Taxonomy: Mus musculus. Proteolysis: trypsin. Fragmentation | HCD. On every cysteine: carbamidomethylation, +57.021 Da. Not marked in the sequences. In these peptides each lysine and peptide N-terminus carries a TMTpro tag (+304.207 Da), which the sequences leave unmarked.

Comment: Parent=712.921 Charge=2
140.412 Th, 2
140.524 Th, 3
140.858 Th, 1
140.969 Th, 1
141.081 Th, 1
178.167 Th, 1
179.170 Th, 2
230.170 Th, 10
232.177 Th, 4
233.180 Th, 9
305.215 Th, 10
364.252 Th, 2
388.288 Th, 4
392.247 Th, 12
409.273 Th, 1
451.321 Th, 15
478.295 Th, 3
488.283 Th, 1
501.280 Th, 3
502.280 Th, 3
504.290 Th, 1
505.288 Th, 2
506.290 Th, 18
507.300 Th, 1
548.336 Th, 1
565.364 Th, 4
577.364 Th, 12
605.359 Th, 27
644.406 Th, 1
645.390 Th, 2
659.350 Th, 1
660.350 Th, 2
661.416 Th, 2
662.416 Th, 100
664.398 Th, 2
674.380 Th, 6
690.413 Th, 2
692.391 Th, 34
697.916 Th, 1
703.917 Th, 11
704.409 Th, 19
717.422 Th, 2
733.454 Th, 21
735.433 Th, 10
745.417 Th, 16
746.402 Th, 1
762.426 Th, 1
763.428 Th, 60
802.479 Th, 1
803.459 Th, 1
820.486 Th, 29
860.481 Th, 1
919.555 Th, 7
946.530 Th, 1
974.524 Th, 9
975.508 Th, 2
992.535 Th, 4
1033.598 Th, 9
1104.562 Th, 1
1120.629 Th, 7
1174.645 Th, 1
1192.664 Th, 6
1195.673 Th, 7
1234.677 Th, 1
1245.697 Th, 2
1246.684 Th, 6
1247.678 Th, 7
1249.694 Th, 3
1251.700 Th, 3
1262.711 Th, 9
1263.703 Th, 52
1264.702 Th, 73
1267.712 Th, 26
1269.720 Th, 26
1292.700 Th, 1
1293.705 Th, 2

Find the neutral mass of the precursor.
In daltons, 1423.827, from (m/z − 1.00728) × 2.

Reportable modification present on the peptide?
Nope.

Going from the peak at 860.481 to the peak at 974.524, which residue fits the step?
The match is asparagine (N): gap 114.043, residue mass 114.043.

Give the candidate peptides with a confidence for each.
SNVSAPNK - confident

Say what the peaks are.
- cleaved tag, 305.215
- a1, 364.252
- b1, 392.247
- y1, 451.321
- a2, 478.295
- b2-18, 488.283
- b2, 506.290
- y2-17, 548.336
- y2, 565.364
- a3, 577.364
- b3, 605.359
- y3-18, 644.406
- y3-17, 645.390
- y3, 662.416
- a4, 664.398
- b4-18, 674.380
- b4, 692.391
- precursor-18^2, 703.917
- precursor-17^2, 704.409
- y4, 733.454
- a5, 735.433
- b5-18, 745.417
- b5-17, 746.402
- b5, 763.428
- y5-18, 802.479
- y5-17, 803.459
- y5, 820.486
- b6, 860.481
- y6, 919.555
- a7, 946.530
- b7, 974.524
- y7, 1033.598

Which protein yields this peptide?
Phosphatidylinositide phosphatase SAC2 (Inpp5f, Q8CDA1), residues 139 to 146 (other genes whose proteins hold it: 1).

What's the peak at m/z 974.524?
The annotation at m/z 974.524 is b7, which stands for the first 7 residues (SNVSAPN), charge 1+.

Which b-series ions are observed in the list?
b1, b2, b3, b4, b5, b6 and b7.